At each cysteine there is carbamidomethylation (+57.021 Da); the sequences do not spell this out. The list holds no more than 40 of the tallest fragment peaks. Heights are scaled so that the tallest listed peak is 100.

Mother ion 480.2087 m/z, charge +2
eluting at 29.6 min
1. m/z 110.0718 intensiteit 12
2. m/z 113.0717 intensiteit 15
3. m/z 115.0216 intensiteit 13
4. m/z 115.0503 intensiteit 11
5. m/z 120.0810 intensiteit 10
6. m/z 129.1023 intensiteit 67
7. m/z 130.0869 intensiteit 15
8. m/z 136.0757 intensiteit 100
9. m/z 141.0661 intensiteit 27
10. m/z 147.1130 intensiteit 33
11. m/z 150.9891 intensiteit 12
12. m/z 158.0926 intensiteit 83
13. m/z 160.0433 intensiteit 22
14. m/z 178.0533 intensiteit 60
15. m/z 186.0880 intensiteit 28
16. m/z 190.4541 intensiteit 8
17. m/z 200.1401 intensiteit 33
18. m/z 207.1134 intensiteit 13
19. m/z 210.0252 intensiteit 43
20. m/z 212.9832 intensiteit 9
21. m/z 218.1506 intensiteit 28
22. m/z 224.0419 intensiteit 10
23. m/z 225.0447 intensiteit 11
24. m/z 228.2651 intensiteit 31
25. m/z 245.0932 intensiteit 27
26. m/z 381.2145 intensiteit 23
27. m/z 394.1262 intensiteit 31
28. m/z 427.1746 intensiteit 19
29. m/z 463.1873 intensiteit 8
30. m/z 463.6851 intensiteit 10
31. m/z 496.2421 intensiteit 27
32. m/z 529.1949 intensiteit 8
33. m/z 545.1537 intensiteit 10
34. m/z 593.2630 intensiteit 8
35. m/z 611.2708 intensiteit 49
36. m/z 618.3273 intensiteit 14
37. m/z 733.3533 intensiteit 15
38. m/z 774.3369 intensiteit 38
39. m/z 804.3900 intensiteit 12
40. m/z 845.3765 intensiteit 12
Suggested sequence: NAYDDYAK
Confidence: 99%
Mods: none; Formula: C42H58N10O16; Monoisotopic mass: 958.4032 Da; Intensity explained: 57%; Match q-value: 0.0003; Precursor neutral mass: 958.403 Da; Stretches of unproven order: none
Assigned peaks: 147.1130 (y1), 218.1506 (y2), 381.2145 (y3), 496.2421 (y4), 611.2708 (y5), 774.3369 (y6), 845.3765 (y7), 186.0880 (b2), 129.1023 (y1-H2O), 130.0869 (y1-NH3), 200.1401 (y2-H2O), 593.2630 (y5-H2O), 158.0926 (a2), 394.1262 (YDD internal), 136.0757 (immonium Y)

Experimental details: This one is from Temnothorax nylanderi. Proteins were digested with trypsin. These are HCD spectra acquired on Q Exactive HF.